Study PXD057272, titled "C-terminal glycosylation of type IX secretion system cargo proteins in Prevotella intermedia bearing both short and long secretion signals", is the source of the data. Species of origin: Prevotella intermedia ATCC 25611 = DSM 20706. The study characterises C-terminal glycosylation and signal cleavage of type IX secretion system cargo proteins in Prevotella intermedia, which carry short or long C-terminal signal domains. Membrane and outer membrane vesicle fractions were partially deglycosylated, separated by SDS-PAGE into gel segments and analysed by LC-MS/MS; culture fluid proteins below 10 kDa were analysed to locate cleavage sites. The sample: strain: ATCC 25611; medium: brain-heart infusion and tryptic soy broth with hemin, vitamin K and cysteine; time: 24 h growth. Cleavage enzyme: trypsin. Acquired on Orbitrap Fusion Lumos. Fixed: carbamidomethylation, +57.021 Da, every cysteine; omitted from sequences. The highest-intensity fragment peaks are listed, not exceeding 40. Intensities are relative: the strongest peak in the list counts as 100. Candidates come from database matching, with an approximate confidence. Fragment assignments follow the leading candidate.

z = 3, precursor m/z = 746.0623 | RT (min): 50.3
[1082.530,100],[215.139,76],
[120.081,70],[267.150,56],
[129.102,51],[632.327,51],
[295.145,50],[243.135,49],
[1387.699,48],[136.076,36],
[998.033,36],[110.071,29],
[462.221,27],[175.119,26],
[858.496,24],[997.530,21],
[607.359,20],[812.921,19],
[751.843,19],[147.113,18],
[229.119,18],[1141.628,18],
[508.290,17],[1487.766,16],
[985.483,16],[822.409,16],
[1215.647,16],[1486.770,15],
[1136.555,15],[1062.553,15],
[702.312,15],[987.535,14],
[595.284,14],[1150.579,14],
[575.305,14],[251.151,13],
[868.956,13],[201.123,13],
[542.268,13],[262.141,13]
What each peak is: {"147.113": "y1", "262.141": "y2", "462.221": "y4", "575.305": "y5", "632.327": "y6", "858.496": "y8", "987.535": "y9", "1215.647": "y11", "1387.699": "y13", "1486.770": "y14", "868.956": "y16(2+)", "997.530": "y19(2+)", "243.135": "b2", "1150.579": "b11", "129.102": "y1-H2O", "215.139": "a2", "110.071": "immonium H", "998.033": "y19(2+) 13C", "1487.766": "y14 13C"}
Candidate: IETGVIHVGDEVELLGLGE(+14.02)DK (prob. 0.85)
Molecular formula: C98H162N24O35; Calculated mass: 2235.1634 Da; Share of listed intensity explained: 49%; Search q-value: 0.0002; Protein match: Elongation factor Tu (tuf, A0A2G9IHV0); Location: 233-253; Protein's organism: Prevotella intermedia; Observed mass: 2235.165 Da; Stretches of unproven order: I1-E2, T3-V5, I6-H7, G9-D10, G18-E19